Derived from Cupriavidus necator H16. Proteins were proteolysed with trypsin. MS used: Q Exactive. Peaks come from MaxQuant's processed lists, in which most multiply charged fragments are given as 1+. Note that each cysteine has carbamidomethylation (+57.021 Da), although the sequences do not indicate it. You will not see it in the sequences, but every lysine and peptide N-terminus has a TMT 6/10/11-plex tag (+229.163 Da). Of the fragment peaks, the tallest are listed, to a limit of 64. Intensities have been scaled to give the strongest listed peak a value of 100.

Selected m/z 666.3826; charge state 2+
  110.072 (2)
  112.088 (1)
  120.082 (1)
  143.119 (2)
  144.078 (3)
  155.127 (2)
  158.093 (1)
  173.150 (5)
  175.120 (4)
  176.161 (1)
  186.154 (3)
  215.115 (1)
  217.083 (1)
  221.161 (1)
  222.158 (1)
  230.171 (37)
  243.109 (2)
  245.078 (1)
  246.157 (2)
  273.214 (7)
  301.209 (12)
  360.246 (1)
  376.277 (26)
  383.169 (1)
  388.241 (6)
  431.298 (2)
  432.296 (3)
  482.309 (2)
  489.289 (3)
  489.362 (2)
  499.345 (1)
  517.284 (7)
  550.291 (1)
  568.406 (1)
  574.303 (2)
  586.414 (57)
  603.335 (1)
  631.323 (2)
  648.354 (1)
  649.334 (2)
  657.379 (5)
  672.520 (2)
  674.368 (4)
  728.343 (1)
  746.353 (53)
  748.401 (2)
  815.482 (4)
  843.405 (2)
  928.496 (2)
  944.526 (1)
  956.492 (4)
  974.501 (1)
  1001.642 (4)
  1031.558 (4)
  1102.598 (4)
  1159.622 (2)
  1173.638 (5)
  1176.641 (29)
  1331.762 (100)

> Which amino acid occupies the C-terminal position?
K = lysine.

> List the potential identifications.
ASEGGDPIK
Confidence: 0.99

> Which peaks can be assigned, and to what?
* 217.08 = internal-SE
* 230.17 = cleaved tag
* 273.21 = a1
* 301.21 = b1
* 360.25 = a2
* 376.28 = y1
* 388.24 = b2
* 489.29 = a3
* 489.36 = y2
* 517.28 = b3
* 568.41 = y3-H2O
* 574.30 = b4
* 586.41 = y3
* 603.34 = a5
* 631.32 = b5
* 657.38 = precursor-H2O(2+)
* 728.34 = b6-H2O
* 746.35 = b6
* 815.48 = y6
* 843.41 = b7
* 928.50 = a8
* 944.53 = y7
* 956.49 = b8
* 1031.56 = y8
* 1331.76 = precursor

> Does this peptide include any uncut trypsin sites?
It has none.

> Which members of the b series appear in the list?
b1, b2, b3, b4, b5, b6, b7 and b8.